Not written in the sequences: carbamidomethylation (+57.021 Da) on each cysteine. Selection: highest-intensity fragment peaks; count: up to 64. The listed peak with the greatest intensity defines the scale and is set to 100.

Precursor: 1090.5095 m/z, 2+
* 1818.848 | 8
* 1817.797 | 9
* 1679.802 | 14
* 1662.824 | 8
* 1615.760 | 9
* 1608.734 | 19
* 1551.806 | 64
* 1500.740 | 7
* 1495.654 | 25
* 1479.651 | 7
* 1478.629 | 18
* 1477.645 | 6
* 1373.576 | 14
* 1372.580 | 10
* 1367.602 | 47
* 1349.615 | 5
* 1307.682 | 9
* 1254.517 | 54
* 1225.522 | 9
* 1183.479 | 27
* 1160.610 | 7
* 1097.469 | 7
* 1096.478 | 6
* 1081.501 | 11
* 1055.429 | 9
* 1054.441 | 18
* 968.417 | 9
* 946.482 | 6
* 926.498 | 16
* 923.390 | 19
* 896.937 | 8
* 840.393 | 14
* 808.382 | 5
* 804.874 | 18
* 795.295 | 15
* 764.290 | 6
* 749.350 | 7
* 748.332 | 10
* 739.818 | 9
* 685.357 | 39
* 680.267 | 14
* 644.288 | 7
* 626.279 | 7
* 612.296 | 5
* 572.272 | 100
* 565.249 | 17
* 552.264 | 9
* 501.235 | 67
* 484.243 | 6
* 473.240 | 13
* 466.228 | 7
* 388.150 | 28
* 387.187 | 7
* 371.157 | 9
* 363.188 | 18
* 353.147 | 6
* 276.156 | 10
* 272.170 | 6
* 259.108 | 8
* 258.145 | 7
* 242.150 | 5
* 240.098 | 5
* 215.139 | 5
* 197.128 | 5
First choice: (pyro)-QFELALQLAEMKDDSDSEK, near certain
Error: +2.5 ppm | Matched intensity: 70% | Bond coverage: 15 of 18 | Protein match: Vam6/Vps39-like protein (VPS39, Q96JC1) | Position in protein: 323-341 | Taxon: Homo sapiens | Measured neutral mass: 2179.004 Da
Labelled peaks: 242.150 internal LQ, 258.145 y2-H2O, 259.108 b2, 276.156 y2, 363.188 y3, 388.150 b3, 473.240 a4, 501.235 b4, 565.249 y5, 572.272 b5, 680.267 y6, 685.357 b6, 739.818 y13-NH3²⁺, 748.332 y13²⁺, 795.295 y7, 804.874 y14²⁺, 808.382 b14²⁺, 840.393 y15²⁺, 896.937 y16²⁺, 923.390 y8, 926.498 b8, 1054.441 y9, 1081.501 precursor-H2O²⁺, 1183.479 y10, 1254.517 y11, 1367.602 y12, 1477.645 y13-H2O, 1478.629 y13-NH3, 1495.654 y13, 1500.740 b13, 1608.734 y14, 1615.760 b14

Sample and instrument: The sample originates from Homo sapiens. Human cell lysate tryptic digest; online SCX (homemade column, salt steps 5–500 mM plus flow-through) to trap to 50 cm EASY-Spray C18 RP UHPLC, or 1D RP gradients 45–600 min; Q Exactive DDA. Enzymatic digestion was performed using trypsin. Ion dissociation was performed by HCD.